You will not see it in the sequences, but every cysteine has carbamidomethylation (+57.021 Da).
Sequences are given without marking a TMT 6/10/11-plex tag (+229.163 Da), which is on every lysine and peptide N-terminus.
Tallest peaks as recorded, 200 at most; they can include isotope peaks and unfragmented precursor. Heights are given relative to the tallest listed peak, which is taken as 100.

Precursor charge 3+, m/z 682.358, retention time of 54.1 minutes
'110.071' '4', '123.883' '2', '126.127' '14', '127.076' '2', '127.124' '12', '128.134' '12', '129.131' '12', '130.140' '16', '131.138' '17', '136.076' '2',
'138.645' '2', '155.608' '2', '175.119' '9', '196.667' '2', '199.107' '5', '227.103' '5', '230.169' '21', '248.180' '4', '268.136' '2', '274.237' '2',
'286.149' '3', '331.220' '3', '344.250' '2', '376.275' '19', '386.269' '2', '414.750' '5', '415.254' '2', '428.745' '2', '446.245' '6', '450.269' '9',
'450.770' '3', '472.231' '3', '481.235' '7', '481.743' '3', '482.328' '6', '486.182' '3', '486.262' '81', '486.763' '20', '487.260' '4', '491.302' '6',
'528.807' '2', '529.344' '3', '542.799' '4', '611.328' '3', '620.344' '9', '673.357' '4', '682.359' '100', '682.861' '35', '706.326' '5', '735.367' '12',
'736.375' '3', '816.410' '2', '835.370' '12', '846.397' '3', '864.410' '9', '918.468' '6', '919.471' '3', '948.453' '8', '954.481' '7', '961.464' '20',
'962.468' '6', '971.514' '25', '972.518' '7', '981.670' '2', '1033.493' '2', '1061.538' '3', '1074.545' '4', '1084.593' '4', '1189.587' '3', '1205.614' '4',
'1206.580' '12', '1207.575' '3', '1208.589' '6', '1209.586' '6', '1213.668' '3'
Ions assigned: 376.28 y1, 491.30 y2, 620.34 y3, 735.37 y4, 864.41 y5, 961.46 y6, 481.24 y6^2, 1074.55 y7, 1189.59 y8, 386.27 b1, 428.75 b5^2, 971.51 b6, 486.26 b6^2, 1084.59 b7, 542.80 b7^2, 846.40 y5-18, 472.23 y6-18^2, 482.33 b2-17, 954.48 b6-17, 682.36 precursor^3, 199.11 int(PE-28), 227.10 int(PE), 230.17 intact tag, 126.13 reporter ion, 127.12 reporter ion, 128.13 reporter ion, 129.13 reporter ion, 130.14 reporter ion, 131.14 reporter ion, 486.76 b6^2+i, 487.26 b6^2+2i, 736.38 y4+i, 962.47 y6+i, 972.52 b6+i
Top candidate: RIPMEDIPEDEDK
Posterior probability: 99%
Also possible: nothing close
Calculated monoisotopic mass: 2044.0553 Da | Bond coverage: 9 of 12 | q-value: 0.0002 | Protein: 1-acyl-sn-glycerol-3-phosphate acyltransferase delta (Agpat4, Q8K4X7) | Species: Mus musculus | Measured neutral mass: 2044.052 Da | Residues whose order the peaks leave open: I2-E5

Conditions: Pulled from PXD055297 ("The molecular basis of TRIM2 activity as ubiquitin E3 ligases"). The study covers Homo sapiens and Mus musculus. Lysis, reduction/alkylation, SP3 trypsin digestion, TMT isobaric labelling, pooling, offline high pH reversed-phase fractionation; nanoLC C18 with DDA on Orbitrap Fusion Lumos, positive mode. Conditions of this sample: method: TMT isobaric labelling, high pH reversed-phase fractionation, nanoLC-MS/MS DDA; fraction: fraction 7. For digestion, trypsin was used. Peptide fragmentation: HCD.